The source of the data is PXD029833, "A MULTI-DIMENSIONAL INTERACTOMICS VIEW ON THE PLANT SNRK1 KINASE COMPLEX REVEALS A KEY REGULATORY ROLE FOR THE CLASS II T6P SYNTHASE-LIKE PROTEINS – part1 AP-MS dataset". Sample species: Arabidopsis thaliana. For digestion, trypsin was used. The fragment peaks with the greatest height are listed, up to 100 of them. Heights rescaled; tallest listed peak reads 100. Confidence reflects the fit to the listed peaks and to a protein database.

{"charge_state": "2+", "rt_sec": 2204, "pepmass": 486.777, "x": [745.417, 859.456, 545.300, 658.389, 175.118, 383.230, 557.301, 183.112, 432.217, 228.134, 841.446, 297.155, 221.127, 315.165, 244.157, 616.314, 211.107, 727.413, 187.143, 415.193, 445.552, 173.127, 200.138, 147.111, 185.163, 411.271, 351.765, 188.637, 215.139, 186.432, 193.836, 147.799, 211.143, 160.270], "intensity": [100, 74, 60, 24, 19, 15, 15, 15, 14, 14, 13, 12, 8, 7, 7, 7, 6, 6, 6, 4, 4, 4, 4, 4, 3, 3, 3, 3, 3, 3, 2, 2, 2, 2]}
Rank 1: INSLLQER
Confidence: firm
Other contenders: none
Chemical formula: C41H73N13O14; Calculated mass: 971.5400 Da; Bond coverage: 6 of 7; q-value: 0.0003; Observed mass: 971.539 Da; Order not fixed by the main ion series: Q6-E7
Assigned peaks: 175.118 = y1 +R | 432.217 = y3 +QE | 545.300 = y4 +L | 658.389 = y5 +L | 745.417 = y6 +S | 859.456 = y7 +N | 228.134 = b2 +IN | 315.165 = b3 +S | 415.193 = y3-NH3 | 727.413 = y6-H2O | 841.446 = y7-H2O | 211.107 = b2-NH3 | 297.155 = b3-H2O | 200.138 = a2